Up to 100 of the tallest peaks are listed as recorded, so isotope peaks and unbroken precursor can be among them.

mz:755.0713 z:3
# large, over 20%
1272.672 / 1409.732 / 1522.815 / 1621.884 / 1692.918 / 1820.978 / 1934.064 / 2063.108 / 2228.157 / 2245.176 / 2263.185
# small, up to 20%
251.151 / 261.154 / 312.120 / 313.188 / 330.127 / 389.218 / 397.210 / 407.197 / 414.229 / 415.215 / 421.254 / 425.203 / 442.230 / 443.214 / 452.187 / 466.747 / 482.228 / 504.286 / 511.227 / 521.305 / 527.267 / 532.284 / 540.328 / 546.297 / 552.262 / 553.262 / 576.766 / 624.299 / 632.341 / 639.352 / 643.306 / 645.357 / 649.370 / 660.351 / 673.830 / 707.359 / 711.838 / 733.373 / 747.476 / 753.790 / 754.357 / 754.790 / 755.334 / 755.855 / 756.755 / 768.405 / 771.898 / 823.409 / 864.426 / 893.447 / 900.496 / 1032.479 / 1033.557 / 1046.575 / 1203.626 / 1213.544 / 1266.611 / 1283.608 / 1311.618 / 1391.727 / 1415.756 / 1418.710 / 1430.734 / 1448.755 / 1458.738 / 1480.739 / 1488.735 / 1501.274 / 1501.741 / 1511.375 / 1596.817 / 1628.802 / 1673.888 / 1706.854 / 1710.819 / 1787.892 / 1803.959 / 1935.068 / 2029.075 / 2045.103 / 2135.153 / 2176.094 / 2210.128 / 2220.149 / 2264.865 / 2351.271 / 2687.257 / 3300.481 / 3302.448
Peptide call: EAELQAVLHPEFHIQFLGGK (confidence 99%)
Chemical formula: C105H159N27O29; Calculated mass: 2262.1797 Da; Precursor mass error: +5.5 ppm; Share of listed intensity explained: 66%; Bonds covered: 13 of 19; Taxon: Homo sapiens; Measured neutral mass: 2262.192 Da
Annotation:
251.151 LH internal
261.154 y_3
312.120 b_3-18
313.188 LQA internal
330.127 b_3
389.218 IQF internal
421.254 AVLH internal
425.203 b_4-18
442.230 AELQ internal
443.214 b_4
504.286 y_5-17
511.227 HPEF internal
521.305 y_5
553.262 b_5-18
624.299 b_6-18
632.341 y_6-17
645.357 y_17(3+)
649.370 y_6
1046.575 y_9
1272.672 y_11
1391.727 y_12-18
1409.732 y_12
1501.741 b_13
1522.815 y_13
1596.817 b_14-18
1621.884 y_14
1692.918 y_15
1803.959 y_16-17
1820.978 y_16
1934.064 y_17
1935.068 y_17+i
2045.103 y_18-18
2063.108 y_18
2263.185 precursor

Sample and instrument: The material is from Homo sapiens. Conditions of this sample: strain: Caco-2; material: cells. The sample was digested using trypsin. Instrument | Q Exactive. Multiply charged fragments may be listed at their singly charged m/z, since the data were charge-deconvoluted.